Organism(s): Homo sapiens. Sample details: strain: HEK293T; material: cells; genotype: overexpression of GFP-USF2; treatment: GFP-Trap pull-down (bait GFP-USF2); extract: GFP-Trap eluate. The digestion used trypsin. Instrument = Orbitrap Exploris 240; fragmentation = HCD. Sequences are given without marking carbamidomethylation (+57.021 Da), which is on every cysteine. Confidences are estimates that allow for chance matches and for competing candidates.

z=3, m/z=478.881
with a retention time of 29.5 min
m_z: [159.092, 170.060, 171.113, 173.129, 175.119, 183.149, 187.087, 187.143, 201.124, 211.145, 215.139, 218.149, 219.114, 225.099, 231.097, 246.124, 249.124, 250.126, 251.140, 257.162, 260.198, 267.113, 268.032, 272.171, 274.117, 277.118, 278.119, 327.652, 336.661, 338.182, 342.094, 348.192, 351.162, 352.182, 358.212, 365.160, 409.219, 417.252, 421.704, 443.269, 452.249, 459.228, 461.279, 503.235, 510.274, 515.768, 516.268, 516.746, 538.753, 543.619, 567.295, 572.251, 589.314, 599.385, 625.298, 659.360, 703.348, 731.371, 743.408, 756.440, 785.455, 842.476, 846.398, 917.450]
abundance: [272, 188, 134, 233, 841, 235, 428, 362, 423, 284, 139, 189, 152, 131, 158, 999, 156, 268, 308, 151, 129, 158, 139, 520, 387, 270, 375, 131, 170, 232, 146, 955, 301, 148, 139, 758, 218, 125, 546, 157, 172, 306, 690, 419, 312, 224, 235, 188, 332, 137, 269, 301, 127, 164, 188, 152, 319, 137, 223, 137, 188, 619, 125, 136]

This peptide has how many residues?
Number of residues: 12.

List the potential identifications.
#1 SWEDDVNHSFAK (prob. 99%)

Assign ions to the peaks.
218.149: y2
452.249: y4
589.314: y5
703.348: y6
352.182: y6(2+)
917.450: y8
459.228: y8(2+)
516.746: y9(2+)
274.117: b2
201.124: y2-NH3
348.192: y3-NH3
572.251: y10-H2O(2+)
246.124: a2
159.092: Imm-W

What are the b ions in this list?
b2.

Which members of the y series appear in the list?
y2, y4, y5, y6, y8 and y9.

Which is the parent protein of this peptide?
Anillin (ANLN, Q9NQW6), residues 211 to 222.